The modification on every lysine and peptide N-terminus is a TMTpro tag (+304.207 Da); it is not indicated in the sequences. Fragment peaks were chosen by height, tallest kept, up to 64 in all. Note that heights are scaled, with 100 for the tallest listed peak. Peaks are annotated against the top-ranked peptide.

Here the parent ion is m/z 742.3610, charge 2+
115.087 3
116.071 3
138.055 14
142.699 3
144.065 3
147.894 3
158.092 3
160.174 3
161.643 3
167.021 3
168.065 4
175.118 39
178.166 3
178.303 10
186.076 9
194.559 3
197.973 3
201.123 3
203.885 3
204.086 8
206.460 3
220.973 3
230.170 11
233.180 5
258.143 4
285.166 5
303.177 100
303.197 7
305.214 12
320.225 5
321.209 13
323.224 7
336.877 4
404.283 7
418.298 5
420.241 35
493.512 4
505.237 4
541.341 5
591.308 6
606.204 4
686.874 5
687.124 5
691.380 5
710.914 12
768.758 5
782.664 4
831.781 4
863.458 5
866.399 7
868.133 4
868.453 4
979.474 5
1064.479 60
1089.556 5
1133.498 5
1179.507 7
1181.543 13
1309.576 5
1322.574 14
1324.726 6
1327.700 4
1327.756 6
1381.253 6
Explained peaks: y1 +R 175.118; y2 +Q 303.177; y4 +SD 505.237; y10 1064.479; b1 +N(+0.98) 420.241; b3 +GN 591.308; b6 +MSG 866.399; b7 +I 979.474; b9 +SD 1181.543; y1-NH3 158.092; y2-H2O 285.166; int IS 201.123; int SGI 258.143; intact tag 305.214
Top hit: N(+0.98)GNMSGISDQR
ID confidence: 0.99
Other candidates: none
Molecular formula: C52[13C]7H99N17[15N]2O23S; Theoretical neutral mass: 1482.7057 Da; Share of listed intensity explained: 52%; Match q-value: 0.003; Taxon: Mus musculus

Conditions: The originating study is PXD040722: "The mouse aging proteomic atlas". The analysed material came from Mus musculus. Sample conditions: strain: C57BL/6J; genotype: wild type; mixed in run: ages 6, 15, 24 and 30 months. Digestion enzyme: trypsin. The peptides were measured on Orbitrap Fusion Lumos.